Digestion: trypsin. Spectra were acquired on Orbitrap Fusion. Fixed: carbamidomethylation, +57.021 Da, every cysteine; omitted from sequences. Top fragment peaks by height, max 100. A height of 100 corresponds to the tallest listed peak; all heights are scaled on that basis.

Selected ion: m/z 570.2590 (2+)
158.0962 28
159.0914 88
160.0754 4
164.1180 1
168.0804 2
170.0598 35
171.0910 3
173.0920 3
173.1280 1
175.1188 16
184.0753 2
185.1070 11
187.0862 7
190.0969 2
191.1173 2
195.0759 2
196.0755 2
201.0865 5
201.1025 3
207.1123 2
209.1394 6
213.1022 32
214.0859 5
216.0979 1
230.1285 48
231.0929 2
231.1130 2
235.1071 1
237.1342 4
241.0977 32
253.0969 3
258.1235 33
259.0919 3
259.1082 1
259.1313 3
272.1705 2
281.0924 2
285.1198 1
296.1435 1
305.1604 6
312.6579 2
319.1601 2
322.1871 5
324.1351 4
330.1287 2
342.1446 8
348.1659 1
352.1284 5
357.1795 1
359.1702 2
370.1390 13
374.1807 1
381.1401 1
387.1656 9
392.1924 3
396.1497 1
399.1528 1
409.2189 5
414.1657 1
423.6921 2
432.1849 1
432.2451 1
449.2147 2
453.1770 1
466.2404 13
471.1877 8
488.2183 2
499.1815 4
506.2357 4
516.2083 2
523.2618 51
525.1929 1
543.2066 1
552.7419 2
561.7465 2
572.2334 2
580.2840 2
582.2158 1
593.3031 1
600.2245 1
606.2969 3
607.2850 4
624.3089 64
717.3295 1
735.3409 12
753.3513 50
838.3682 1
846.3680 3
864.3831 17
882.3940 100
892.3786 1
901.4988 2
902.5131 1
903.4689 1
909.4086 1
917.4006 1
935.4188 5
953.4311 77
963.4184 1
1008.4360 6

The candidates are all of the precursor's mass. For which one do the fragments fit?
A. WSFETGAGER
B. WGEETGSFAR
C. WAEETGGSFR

Option C.

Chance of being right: 99%
Fragment ions: 159.0914 imm. W, 173.0920 int(AE-CO), 175.1188 y1, 201.0865 int(AE), 207.1123 int(SF-CO), 216.0979 int(TGG), 230.1285 a2, 235.1071 int(SF), 258.1235 b2, 259.0919 int(EE), 305.1604 y2-NH3, 312.6579 y6++, 322.1871 y2, 330.1287 int(AEE), 359.1702 a3, 387.1656 b3, 392.1924 y3-NH3, 409.2189 y3, 449.2147 y4-NH3, 466.2404 y4, 506.2357 y5-NH3, 516.2083 b4, 523.2618 y5, 561.7465 prec-NH3++, 606.2969 y6-H2O, 607.2850 y6-NH3, 624.3089 y6, 735.3409 y7-H2O, 753.3513 y7, 864.3831 y8-H2O, 882.3940 y8, 935.4188 y9-H2O, 953.4311 y9
Likely interfering peptide: HVEVQILGDK [z=2] - 237.1342 b2, 319.1601 y3, 432.2451 y4, 593.3031 b5, 901.4988 y8